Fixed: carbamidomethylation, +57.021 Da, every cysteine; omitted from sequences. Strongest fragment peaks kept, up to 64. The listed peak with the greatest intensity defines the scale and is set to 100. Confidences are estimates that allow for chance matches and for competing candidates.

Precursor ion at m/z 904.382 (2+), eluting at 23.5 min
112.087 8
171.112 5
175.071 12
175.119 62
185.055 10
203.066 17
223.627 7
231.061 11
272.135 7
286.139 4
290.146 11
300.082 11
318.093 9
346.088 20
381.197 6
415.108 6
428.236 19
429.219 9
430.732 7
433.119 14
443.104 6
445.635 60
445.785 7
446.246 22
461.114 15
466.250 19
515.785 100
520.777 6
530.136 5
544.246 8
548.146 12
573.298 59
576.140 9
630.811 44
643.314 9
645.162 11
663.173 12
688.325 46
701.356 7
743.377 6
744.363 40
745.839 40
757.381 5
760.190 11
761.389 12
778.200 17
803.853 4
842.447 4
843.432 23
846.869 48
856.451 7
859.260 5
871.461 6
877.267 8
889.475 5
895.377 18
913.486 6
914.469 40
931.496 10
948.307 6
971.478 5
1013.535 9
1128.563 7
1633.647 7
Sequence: DSDDDDDVAVTVDRDR
P(correct): 0.99
Next best: none found
Modified residues: none; Chemical formula: C69H110N22O35; Theoretical neutral mass: 1806.7504 Da; Intensity explained: 86%; Cleavages seen: 13 of 15
Peak labels: 515.79 is y9^2+ | 175.12 is y1 | 573.30 is y10^2+ | 846.87 is y15^2+ | 688.33 is y12^2+ | 630.81 is y11^2+ | 914.47 is y8-NH3 | 745.84 is y13^2+ | 744.36 is y6-NH3 | 843.43 is y7-NH3 | 446.25 is y3 | 346.09 is DDD internal | 466.25 is y8^2+ | 428.24 is y3-H2O | 895.38 is parent-H2O^2+ | 778.20 is b7 | 203.07 is b2 | 461.11 is DDDD internal | 433.12 is b4 | 548.15 is b5 | 663.17 is b6 | 761.39 is y6 | 175.07 is a2 | 645.16 is b6-H2O | 760.19 is b7-H2O | 300.08 is b3-H2O | 290.15 is y2 | 231.06 is DD internal | 185.06 is b2-H2O | 931.50 is y8 | 318.09 is b3 | 643.31 is y5-NH3 | 429.22 is y3-NH3 | 1013.54 is y9-NH3 | 544.25 is y4-NH3 | 112.09 is R-NH3 immonium | 877.27 is b8 | 272.14 is y2-H2O | 1128.56 is y10-NH3 | 1633.65 is b15 | 948.31 is b9 | 415.11 is b4-H2O | 913.49 is y8-H2O | 743.38 is y6-H2O | 171.11 is VA internal | 530.14 is b5-H2O | 859.26 is b8-H2O | 842.45 is y7-H2O | 286.14 is DVA internal

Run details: The sample was sourced from Homo sapiens. Experimental condition: clinical group: histologically normal; time: fetal; material: brain; extract: SDS-PAGE gel protein fractionation; method: gel fractionation, LTQ Orbitrap Velos; fraction: 20. The peptides result from digestion with trypsin. Fragmentation type: HCD.